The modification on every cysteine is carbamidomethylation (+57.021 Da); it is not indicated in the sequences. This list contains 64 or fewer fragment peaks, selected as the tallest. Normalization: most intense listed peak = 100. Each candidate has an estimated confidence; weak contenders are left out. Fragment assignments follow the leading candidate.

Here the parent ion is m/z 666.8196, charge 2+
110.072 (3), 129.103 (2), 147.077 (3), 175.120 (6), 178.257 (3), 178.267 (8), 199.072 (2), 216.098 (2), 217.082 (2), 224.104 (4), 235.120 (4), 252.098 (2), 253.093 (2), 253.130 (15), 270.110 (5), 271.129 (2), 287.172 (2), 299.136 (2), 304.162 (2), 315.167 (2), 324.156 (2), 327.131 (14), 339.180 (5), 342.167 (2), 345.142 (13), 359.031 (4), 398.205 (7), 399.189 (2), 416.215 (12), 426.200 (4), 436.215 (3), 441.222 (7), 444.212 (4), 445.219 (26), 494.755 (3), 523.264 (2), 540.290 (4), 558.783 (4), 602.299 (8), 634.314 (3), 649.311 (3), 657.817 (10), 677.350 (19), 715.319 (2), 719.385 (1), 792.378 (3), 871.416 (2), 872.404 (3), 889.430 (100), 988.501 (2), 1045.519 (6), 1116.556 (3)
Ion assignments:
175.12,y1 +R
304.16,y2 +E
441.22,y3 +H
540.29,y4 +V
677.35,y5 +H
792.38,y6 +D
889.43,y7 +P
445.22,y7 2+
988.50,y8 +V
494.76,y8 2+
1045.52,y9 +G
523.26,y9 2+
1116.56,y10 +A
558.78,y10 2+
602.30,y11 2+ +S
217.08,b2 +ES
345.14,b4 +AG
444.21,b5 +V
871.42,y7-H2O
872.40,y7-NH3
436.22,y7-H2O 2+
199.07,b2-H2O
270.11,b3-H2O
327.13,b4-H2O
426.20,b5-H2O
416.22,a5
657.82,p-H2O 2+
216.10,int. SAG
253.09,int. DH
315.17,int. SAGV
715.32,int. PDHVHE
110.07,H immonium
Peptide call: ESAGVPDHVHER
Estimated probability: 99%
Calculated mass: 1331.6218 Da
Matched intensity: 79%
Bonds covered: 11 of 11
Taxon: Rhizobium etli
Observed mass: 1331.625 Da
Residues the ladder does not order: none

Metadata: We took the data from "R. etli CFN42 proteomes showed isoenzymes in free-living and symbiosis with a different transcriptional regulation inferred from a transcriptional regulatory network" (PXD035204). Material from Rhizobium etli CFN 42 was analysed. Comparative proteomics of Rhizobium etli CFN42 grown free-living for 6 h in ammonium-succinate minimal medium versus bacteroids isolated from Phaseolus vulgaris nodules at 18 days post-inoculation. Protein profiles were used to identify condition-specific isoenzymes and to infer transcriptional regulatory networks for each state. Sample conditions: strain: CFN42; material: bacteroids from root nodules; setting: symbiosis with Phaseolus vulgaris; time: 18 days post-inoculation. The proteins had been digested by trypsin. Instrument used: LTQ. Fragmentation used: HCD.